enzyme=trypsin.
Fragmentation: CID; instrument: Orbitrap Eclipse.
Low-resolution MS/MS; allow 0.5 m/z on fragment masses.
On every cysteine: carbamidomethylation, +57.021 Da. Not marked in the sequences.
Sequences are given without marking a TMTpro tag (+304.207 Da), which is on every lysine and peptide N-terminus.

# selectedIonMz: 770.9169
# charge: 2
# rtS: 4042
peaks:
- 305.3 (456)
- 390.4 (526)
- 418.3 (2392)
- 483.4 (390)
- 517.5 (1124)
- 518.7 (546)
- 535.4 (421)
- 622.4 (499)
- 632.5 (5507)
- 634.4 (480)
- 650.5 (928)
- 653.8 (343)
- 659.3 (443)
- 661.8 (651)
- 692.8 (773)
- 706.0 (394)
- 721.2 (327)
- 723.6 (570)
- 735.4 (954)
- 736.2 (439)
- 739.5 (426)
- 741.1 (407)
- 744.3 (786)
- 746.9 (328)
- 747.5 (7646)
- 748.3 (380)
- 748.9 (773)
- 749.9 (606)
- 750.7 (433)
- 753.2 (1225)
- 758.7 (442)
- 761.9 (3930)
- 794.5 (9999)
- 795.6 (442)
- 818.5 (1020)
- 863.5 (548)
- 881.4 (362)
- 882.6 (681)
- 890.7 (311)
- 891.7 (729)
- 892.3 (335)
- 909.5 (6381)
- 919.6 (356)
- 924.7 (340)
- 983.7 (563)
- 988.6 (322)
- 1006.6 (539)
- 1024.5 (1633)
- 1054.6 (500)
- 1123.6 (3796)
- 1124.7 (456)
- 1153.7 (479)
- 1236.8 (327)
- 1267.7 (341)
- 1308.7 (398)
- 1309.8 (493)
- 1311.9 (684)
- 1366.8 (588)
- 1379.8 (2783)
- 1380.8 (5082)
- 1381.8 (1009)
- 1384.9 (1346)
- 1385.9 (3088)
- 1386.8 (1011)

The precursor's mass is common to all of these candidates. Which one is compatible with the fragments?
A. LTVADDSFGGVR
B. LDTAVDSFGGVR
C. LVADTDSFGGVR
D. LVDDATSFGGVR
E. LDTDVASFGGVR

It is D, LVDDATSFGGVR.

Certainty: secure, 99%
Peak assignments: {"390.4": "a1", "418.3": "b1", "517.5": "b2", "535.4": "y5", "622.4": "y6", "632.5": "b3", "723.6": "y7", "747.5": "b4", "761.9": "precursor-H2O 2+", "794.5": "y8", "795.6": "y8 iso1", "818.5": "b5", "909.5": "y9", "919.6": "b6", "988.6": "b7-H2O", "1024.5": "y10", "1123.6": "y11", "1124.7": "y11 iso1", "1153.7": "b8", "1267.7": "b10", "1366.8": "b11"}